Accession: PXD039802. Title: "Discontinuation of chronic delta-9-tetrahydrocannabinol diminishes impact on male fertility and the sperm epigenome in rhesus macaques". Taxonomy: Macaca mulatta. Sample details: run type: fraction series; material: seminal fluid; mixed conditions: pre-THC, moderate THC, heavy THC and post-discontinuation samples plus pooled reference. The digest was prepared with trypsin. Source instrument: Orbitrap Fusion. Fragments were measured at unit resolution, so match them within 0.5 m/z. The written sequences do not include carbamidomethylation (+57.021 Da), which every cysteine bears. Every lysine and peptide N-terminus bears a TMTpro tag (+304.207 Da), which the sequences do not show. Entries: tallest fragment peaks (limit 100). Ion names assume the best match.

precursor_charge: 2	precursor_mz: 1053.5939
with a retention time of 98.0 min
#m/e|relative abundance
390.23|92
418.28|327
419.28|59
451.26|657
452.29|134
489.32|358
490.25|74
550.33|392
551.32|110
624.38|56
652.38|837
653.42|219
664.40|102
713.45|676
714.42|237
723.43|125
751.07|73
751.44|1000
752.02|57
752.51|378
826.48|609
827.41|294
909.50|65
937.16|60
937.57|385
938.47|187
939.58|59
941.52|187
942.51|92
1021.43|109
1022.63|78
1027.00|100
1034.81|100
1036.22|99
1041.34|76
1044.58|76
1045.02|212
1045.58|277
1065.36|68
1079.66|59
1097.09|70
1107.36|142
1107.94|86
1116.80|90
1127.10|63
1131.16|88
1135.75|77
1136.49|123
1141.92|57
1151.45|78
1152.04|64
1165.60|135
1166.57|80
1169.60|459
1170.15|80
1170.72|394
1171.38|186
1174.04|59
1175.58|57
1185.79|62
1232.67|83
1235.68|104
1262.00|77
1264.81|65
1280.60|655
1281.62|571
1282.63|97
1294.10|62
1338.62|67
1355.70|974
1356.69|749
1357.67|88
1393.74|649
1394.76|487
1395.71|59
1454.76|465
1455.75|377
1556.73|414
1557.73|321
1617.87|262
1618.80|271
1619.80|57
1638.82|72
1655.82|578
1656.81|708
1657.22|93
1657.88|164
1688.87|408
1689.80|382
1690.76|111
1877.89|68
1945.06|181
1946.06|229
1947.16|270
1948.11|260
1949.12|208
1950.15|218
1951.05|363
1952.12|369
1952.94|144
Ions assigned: y1 +K = 451.26, y2 +V = 550.33, y3 +Y = 713.45, y4 +I = 826.48, y5 +D = 941.52, y7 +NN = 1169.60, y8 +W = 1355.70, y9 +V = 1454.76, y10 +Y = 1617.87, y11 +A = 1688.87, b1 +L = 418.28, b2 +A = 489.32, b3 +Y = 652.38, b4 +V = 751.44, b5 +W = 937.57, b7 +NN = 1165.60, b8 +D = 1280.60, b9 +I = 1393.74, b10 +Y = 1556.73, b11 +V = 1655.82, y8-NH3 = 1338.62, b11-NH3 = 1638.82, a1 = 390.23, a3 = 624.38, a4 = 723.43, a5 = 909.50, precursor-H2O^2 = 1044.58, precursor-NH3^2 = 1045.58, b1 isotope = 419.28, y1 isotope = 452.29, b2 isotope = 490.25, y2 isotope = 551.32, b3 isotope = 653.42, y3 isotope = 714.42, y4 isotope = 827.41, b5 isotope = 938.47, y5 isotope = 942.51, b7 isotope = 1166.57, b8 isotope = 1281.62, y8 isotope = 1356.69, b9 isotope = 1394.76, y9 isotope = 1455.75, b10 isotope = 1557.73, y10 isotope = 1618.80, b11 isotope = 1656.81, y11 isotope = 1689.80
Peptide matches:
1. LAYVWNNDIYVK | 0.99
Modifications: only the fixed ones
Formula: C88[13C]14H154N18[15N]4O25
Monoisotopic mass: 2105.1807 Da
Mass error: -3.5 ppm
Share of listed intensity explained: 71%
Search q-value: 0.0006
Observed mass: 2105.173 Da
Order taken from the database: none